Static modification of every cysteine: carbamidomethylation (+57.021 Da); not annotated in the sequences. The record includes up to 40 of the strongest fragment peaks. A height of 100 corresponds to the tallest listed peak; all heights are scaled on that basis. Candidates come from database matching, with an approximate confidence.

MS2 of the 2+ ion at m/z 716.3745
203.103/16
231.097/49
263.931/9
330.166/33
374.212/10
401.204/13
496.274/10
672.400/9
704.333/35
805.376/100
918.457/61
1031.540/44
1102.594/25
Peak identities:
  374.212 y3
  704.333 y6
  805.376 y7
  918.457 y8
  1031.540 y9
  1102.594 y10
  231.097 b2
  330.166 b3
  401.204 b4
  496.274 b5-H2O
  203.103 a2
Proposed sequence: TEVALLTSQDQAR (0.99)
Mods: none | Matched intensity: 96% | Organism: Chlamydomonas reinhardtii | Observed mass: 1430.734 Da

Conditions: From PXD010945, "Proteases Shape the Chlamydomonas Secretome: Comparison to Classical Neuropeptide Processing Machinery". Sampled organism(s): Chlamydomonas reinhardtii. Soluble secretome of mating Chlamydomonas reinhardtii gametes (plus and minus mixed) was analysed to find proteases and cleaved extracellular matrix proteins such as pherophorins. Proteins were fractionated by SDS-PAGE gel slices and identified by LC-MS/MS. Runs are replicate secretome preparations without a comparison between conditions. Proteolysis: trypsin. Instrument of acquisition: Orbitrap Fusion.